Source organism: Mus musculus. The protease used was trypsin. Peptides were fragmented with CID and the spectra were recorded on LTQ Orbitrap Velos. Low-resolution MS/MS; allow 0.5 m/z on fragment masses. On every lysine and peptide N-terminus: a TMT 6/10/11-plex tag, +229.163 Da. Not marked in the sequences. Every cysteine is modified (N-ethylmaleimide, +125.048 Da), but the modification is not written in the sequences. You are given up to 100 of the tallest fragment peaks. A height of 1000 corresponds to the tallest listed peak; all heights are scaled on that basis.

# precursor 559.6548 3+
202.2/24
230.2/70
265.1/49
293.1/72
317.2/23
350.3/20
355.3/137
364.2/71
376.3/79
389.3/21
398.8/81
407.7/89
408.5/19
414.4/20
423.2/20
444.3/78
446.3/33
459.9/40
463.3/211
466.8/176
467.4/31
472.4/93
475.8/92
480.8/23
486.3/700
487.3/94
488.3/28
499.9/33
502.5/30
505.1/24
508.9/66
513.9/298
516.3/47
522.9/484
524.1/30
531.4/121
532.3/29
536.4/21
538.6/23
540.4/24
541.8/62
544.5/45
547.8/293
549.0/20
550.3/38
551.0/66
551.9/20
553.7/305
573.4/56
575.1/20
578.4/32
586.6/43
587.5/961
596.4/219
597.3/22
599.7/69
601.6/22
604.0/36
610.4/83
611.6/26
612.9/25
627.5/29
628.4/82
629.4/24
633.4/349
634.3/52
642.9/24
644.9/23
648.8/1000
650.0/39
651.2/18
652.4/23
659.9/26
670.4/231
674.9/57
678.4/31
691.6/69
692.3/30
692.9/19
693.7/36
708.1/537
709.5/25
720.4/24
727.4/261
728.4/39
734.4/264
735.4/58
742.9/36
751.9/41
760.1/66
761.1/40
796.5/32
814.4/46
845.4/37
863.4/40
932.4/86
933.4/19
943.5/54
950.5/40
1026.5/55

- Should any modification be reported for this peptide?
  Negative.

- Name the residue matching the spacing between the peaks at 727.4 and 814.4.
  The separation is 87.0, consistent with serine (S) at residue mass 87.0.

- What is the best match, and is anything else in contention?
  TLPSVSETFPTLR (0.99)

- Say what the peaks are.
  389.3  y3
486.3  y4
633.4  y5
734.4  y6
863.4  y7
950.5  y8
475.8  y8^2
444.3  b2
628.4  b4
727.4  b5
814.4  b6
407.7  b6^2
943.5  b7
472.4  b7^2
522.9  b8^2
596.4  b9^2
932.4  y8-H2O
466.8  y8-H2O^2
610.4  b4-H2O
709.5  b5-H2O
398.8  b6-H2O^2
463.3  b7-H2O^2
513.9  b8-H2O^2
587.5  b9-H2O^2
553.7  parent-H2O^3
487.3  y4 iso1
611.6  b4-H2O iso1
629.4  b4 iso1
634.3  y5 iso1
728.4  b5 iso1
735.4  y6 iso1
933.4  y8-H2O iso1